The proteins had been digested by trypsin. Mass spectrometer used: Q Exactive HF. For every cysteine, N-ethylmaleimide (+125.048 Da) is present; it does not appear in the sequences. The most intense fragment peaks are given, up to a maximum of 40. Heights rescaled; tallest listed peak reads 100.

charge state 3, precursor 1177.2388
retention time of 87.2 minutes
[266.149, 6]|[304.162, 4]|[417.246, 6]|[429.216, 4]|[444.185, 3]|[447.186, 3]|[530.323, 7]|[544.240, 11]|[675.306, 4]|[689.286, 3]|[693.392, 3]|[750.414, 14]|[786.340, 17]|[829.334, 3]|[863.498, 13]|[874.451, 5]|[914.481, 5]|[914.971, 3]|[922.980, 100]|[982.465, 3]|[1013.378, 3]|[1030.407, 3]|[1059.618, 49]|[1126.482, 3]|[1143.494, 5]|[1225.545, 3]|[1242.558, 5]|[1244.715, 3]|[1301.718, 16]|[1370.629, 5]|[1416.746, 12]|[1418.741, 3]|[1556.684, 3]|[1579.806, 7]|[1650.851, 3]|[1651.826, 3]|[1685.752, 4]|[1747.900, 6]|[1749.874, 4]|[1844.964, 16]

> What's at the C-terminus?
It is arginine (R).

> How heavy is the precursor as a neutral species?
The expression (m/z − 1.00728) × 3 evaluates to 3528.695 Da.

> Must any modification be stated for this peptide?
No modifications to list.

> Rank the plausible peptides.
ISNVGEDSCIVQWEPPAYDGGQPVLGYILER
Posterior probability: 99%
Competing matches: none in contention

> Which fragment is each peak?
internal-PPA 266.15
y2 304.16
y3 417.25
internal-PPAY 429.22
internal-QWE 444.19
internal-PAYD 447.19
y4 530.32
internal-PPAYD 544.24
y5 693.39
y6 750.41
y7 863.50
y16²⁺ 874.45
y17-NH3²⁺ 914.48
y17²⁺ 922.98
b9-NH3 1013.38
b9 1030.41
y9 1059.62
b10-NH3 1126.48
b10 1143.49
b11-NH3 1225.55
b11 1242.56
y11 1244.72
y12 1301.72
b12 1370.63
y13 1416.75
b13 1556.68
y14 1579.81
y15 1650.85
b14 1685.75
y16 1747.90
y17 1844.96

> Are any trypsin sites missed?
Missed sites: 0.

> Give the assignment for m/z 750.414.
The annotation at m/z 750.414 is y6, which stands for the last 6 residues (GYILER), charge 1+.

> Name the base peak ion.
The ion observed at m/z 922.980 is y17²⁺. It represents the last 17 residues (PPAYDGGQPVLGYILER), charge 2+.

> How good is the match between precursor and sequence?
The error is +2.1 ppm relative to the theoretical m/z of 1177.2363.